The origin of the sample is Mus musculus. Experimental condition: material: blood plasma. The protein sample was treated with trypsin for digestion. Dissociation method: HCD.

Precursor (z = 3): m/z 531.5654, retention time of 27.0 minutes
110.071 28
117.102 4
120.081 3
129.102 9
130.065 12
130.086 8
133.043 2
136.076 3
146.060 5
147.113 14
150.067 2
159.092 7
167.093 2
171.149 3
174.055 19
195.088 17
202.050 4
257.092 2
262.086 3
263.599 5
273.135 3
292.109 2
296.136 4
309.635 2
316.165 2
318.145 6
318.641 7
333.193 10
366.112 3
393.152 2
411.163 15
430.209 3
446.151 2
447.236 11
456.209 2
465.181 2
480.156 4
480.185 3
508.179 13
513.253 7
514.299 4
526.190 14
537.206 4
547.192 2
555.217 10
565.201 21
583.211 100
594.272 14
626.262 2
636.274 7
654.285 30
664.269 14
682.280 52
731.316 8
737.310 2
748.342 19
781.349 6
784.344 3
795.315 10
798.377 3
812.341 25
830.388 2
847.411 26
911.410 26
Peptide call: HGTDDGVVW[Dioxidation]M[Oxidation]NWK (confidence 90%)
Elemental formula: C69H97N19O23S | Calculated monoisotopic mass: 1591.6725 Da | Mass error: +1.1 ppm | Intensity explained: 82% | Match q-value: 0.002 | From protein: Fibrinogen beta chain (Fgb, Q8K0E8)
Fragment ions:
* 147.113 = y1
* 333.193 = y2
* 447.236 = y3
* 594.272 = y4
* 812.341 = y5
* 911.410 = y6
* 456.209 = y6^2+
* 195.088 = b2
* 296.136 = b3
* 411.163 = b4
* 526.190 = b5
* 263.599 = b5^2+
* 583.211 = b6
* 292.109 = b6^2+
* 682.280 = b7
* 781.349 = b8
* 129.102 = y1-H2O
* 130.086 = y1-NH3
* 316.165 = y2-NH3
* 430.209 = y3-NH3
* 748.342 = y5-CH4SO
* 795.315 = y5-NH3
* 847.411 = y6-CH4SO
* 393.152 = b4-H2O
* 508.179 = b5-H2O
* 565.201 = b6-H2O
* 664.269 = b7-H2O
* 167.093 = a2
* 555.217 = a6
* 654.285 = a7
* 262.086 = internal M[Oxidation]N
* 318.145 = internal VW[Dioxidation]
* 366.112 = internal W[Dioxidation]M[Oxidation]
* 465.181 = internal VW[Dioxidation]M[Oxidation]
* 480.156 = internal W[Dioxidation]M[Oxidation]N
* 110.071 = imm(H)
* 159.092 = imm(W)